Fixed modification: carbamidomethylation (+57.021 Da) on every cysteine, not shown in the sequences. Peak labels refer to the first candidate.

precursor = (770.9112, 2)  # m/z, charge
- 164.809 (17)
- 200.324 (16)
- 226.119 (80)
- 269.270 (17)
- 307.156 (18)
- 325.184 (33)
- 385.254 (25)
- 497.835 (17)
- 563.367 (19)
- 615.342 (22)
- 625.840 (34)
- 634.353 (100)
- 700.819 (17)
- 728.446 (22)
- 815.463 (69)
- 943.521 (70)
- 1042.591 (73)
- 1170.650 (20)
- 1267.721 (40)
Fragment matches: 634.353 -> y11++, 226.119 -> PQ internal, 1042.591 -> y9, 943.521 -> y8, 815.463 -> y7, 625.840 -> y11-NH3++, 385.254 -> y3, 615.342 -> y5, 1170.650 -> y10
Suggested sequence: WSPQVQSITEPLR (99%)
Modifications: none
Calculated mass: 1539.8045 Da
Bond coverage: 7 of 12
Observed mass: 1539.808 Da

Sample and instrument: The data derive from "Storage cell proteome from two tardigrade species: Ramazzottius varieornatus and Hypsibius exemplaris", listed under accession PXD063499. Species in the dataset: Ramazzottius varieornatus and Hypsibius exemplaris. Conditions of this sample: material: storage cells; treatment: starved 48 h. Proteolytic enzyme: trypsin. These are HCD spectra acquired on Orbitrap Exploris 480.